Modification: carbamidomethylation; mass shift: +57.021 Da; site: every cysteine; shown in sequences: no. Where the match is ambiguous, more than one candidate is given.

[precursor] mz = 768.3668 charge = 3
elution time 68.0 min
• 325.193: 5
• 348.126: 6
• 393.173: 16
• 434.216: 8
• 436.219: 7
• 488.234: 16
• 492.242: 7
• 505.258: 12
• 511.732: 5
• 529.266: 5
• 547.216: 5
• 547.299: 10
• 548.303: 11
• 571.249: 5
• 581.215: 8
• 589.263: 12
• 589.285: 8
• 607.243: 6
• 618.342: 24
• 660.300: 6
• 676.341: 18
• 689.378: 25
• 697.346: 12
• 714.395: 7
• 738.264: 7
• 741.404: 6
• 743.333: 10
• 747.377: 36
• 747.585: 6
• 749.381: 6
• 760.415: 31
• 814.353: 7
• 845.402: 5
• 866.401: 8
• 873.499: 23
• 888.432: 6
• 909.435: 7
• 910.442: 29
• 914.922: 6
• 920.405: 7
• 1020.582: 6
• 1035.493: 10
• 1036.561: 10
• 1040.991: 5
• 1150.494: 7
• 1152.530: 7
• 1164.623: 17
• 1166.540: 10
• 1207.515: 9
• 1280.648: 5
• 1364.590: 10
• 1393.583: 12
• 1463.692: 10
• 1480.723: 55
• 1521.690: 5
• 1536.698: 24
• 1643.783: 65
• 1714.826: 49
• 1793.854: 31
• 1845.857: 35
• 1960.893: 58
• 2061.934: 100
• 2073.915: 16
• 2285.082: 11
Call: GAITDMAYSNDGAYLAAIDDKK [0.99]
PTMs: none
Bonds covered: 14 of 21
Protein: WD repeat domain 1 (wdr1, A0A8C9YCL2)
Protein positions: 492-513
Neutral mass: 2302.079 Da
Identified fragments:
• 325.193: 5 n/a
• 348.126: 6 n/a
• 393.173: 16 n/a
• 434.216: 8 n/a
• 436.219: 7 n/a
• 488.234: 16 y4-NH3
• 492.242: 7 n/a
• 505.258: 12 y4
• 511.732: 5 n/a
• 529.266: 5 n/a
• 547.216: 5 n/a
• 547.299: 10 n/a
• 548.303: 11 n/a
• 571.249: 5 b6-H2O
• 581.215: 8 n/a
• 589.263: 12 b6
• 589.285: 8 n/a
• 607.243: 6 n/a
• 618.342: 24 y5
• 660.300: 6 b7
• 676.341: 18 n/a
• 689.378: 25 y6
• 697.346: 12 y13^2
• 714.395: 7 n/a
• 738.264: 7 n/a
• 741.404: 6 n/a
• 743.333: 10 n/a
• 747.377: 36 n/a
• 747.585: 6 n/a
• 749.381: 6 n/a
• 760.415: 31 y7
• 814.353: 7 n/a
• 845.402: 5 n/a
• 866.401: 8 n/a
• 873.499: 23 y8
• 888.432: 6 n/a
• 909.435: 7 n/a
• 910.442: 29 n/a
• 914.922: 6 y17-NH3^2
• 920.405: 7 n/a
• 1020.582: 6 n/a
• 1035.493: 10 n/a
• 1036.561: 10 y9
• 1040.991: 5 n/a
• 1150.494: 7 n/a
• 1152.530: 7 n/a
• 1164.623: 17 y11
• 1166.540: 10 n/a
• 1207.515: 9 n/a
• 1280.648: 5 n/a
• 1364.590: 10 n/a
• 1393.583: 12 n/a
• 1463.692: 10 y14-NH3
• 1480.723: 55 y14
• 1521.690: 5 n/a
• 1536.698: 24 n/a
• 1643.783: 65 y15
• 1714.826: 49 y16
• 1793.854: 31 n/a
• 1845.857: 35 y17
• 1960.893: 58 y18
• 2061.934: 100 y19
• 2073.915: 16 n/a
• 2285.082: 11 n/a
Looks chimeric with: VETYRNEEEGWYAELGAMR, charge 3, m/z 768.35; its peaks: 434.216: y4; 547.299: y5; 676.341: y6; 747.377: y7; 910.442: y8; 1150.494: b9; 1207.515: b10

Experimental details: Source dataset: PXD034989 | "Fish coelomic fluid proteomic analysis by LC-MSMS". Proteins were subjected to digestion with trypsin. What were the spectra measured on? timsTOF Pro.